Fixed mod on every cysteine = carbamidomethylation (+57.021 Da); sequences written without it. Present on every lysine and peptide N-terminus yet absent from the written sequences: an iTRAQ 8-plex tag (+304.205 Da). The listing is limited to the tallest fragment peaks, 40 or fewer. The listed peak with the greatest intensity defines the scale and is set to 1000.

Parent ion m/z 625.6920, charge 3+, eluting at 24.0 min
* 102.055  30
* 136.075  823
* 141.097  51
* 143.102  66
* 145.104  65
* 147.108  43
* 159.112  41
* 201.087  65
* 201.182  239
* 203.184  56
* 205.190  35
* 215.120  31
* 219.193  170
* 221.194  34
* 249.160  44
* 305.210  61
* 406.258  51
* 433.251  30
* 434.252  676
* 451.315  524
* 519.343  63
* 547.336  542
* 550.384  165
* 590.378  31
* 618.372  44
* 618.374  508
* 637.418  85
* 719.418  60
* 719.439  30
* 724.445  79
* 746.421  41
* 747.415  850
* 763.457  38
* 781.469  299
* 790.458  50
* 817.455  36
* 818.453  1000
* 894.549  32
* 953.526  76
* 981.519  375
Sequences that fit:
#1 EIAEAYLGSSVK, firm, 99%
PTMs: only the fixed ones | Theoretical neutral mass: 1874.0611 Da | Precursor error: -3.7 ppm | Backbone bonds with an ion: 11 of 11 | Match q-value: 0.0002 | From protein: Heat shock cognate 70 kDa protein (Ahy_B06g081994, A0A444YMG7) | Residues whose order the peaks leave open: none
Explained peaks:
y1: 451.315
y2: 550.384
y3: 637.418
y4: 724.445
y5: 781.469
y6: 894.549
b1: 434.252
b2: 547.336
b3: 618.374
b4: 747.415
b5: 818.453
b6: 981.519
y5-H2O: 763.457
a1: 406.258
a2: 519.343
a3: 590.378
a4: 719.418
a5: 790.458
a6: 953.526
int(AE): 201.087
imm. E: 102.055
imm. Y: 136.075
intact tag: 305.210

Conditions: This sample is of Arachis hypogaea origin. Conditions of this sample: run type: fraction series; material: shell; extract: high-pH reversed-phase peptide fraction; itraq channels: mixed treatment conditions. The proteins had been digested by trypsin. Measurements were performed with TripleTOF 5600 as the instrument.